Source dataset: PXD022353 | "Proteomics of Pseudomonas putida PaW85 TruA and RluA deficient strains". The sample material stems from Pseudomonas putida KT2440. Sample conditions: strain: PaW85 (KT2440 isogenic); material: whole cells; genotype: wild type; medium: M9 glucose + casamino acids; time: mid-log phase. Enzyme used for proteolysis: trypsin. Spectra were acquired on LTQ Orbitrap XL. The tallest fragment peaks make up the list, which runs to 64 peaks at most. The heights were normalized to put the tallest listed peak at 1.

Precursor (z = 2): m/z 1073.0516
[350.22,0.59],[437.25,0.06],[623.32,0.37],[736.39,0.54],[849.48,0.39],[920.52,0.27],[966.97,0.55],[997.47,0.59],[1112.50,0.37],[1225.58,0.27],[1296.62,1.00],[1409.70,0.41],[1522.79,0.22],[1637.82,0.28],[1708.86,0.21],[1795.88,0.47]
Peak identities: y12+ (1296.62); y9+ (997.47); b3+ (350.22); y18++ (966.97); b7+ (736.39); y17+ (1795.88); y13+ (1409.70); b8+ (849.48); b6+ (623.32); y10+ (1112.50); y15+ (1637.82); y11+ (1225.58); b9+ (920.52); y14+ (1522.79); y16+ (1708.86); b4+ (437.25)
Plausible peptides:
1) VIHSADLIALDGVEEGGFFR | 99%
Modified residues: none
Formula: C97H149N25O30
Calculated mass: 2144.0902 Da
Error: -0.7 ppm
Share of listed intensity explained: 100%
Bonds covered: 10 of 19
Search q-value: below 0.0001
From protein: serine-type D-Ala-D-Ala carboxypeptidase (dacA, Q88DM2)
Location: 352-371
Observed mass: 2144.089 Da